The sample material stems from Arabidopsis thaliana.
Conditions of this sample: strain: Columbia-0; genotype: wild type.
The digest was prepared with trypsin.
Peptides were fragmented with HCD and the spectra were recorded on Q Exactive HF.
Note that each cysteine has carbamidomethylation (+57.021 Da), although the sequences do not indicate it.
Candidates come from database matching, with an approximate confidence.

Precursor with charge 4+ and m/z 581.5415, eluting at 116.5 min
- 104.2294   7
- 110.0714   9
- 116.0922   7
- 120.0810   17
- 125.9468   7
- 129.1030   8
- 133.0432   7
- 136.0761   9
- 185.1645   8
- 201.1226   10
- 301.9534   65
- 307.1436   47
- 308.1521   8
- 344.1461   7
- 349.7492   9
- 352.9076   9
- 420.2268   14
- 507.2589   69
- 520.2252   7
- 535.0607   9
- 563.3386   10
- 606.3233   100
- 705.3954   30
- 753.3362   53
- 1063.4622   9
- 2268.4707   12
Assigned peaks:
* 110.07 = immonium H
* 129.10 = y1-18
* 133.04 = immonium C(cam)
* 201.12 = b2
* 307.14 = y2
* 344.15 = int(EDV)
* 420.23 = y3
* 507.26 = y4
* 606.32 = y5
* 705.40 = y6
* 753.34 = b13^2
* 1063.46 = b9
Rank 1: ISACHHLEDVLDDLVVSLCK (prob. 0.90)
Modified residues: only the fixed ones
Molecular formula: C99H163N27O33S2
Explained intensity: 66%
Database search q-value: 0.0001
Neutral mass: 2322.137 Da